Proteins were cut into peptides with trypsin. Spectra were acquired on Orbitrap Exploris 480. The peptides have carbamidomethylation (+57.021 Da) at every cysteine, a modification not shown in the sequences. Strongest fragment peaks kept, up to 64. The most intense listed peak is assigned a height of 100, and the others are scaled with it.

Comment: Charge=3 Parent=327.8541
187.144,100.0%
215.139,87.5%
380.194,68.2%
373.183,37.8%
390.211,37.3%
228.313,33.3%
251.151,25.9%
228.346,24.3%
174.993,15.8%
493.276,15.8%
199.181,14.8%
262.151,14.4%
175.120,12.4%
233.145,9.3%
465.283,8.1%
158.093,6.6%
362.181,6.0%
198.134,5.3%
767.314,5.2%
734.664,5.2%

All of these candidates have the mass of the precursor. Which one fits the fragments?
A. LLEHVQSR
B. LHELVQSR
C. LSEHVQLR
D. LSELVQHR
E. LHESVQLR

B; LHELVQSR. Matches among the b and y ions: 4 for A, 6 for B, 1 for C, 1 for D and 3 for E.

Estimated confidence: confident
Interpreted peaks:
y1 +R: 175.12
y2 +S: 262.15
y3 +Q: 390.21
b2 +LH: 251.15
b3 +E: 380.19
b4 +L: 493.28
y1-NH3: 158.09
y3-NH3: 373.18
b3-H2O: 362.18
a4: 465.28